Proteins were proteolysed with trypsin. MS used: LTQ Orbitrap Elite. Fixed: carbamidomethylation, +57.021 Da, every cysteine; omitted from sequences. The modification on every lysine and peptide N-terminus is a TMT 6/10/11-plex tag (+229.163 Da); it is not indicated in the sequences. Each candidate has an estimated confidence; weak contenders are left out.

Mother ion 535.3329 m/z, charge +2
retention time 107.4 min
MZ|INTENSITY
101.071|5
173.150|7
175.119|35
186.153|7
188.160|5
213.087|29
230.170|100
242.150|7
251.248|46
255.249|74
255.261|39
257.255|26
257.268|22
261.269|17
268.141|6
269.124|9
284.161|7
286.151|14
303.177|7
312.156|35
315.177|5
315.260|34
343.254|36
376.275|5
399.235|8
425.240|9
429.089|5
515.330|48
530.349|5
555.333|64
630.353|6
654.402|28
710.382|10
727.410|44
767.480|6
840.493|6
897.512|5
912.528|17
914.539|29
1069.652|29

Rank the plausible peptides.
LPDVLQR
Match confidence: 99%

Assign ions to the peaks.
230.170 → cleaved tag
555.333 → b3
515.330 → y4
727.410 → y6
343.254 → b1
312.156 → int(PDV)
175.119 → y1
315.260 → a1
1069.652 → prec
654.402 → b4
286.151 → y2-NH3
710.382 → y6-NH3
425.240 → int(PDVL)
399.235 → y3-NH3
303.177 → y2
767.480 → b5
630.353 → y5
101.071 → immonium Q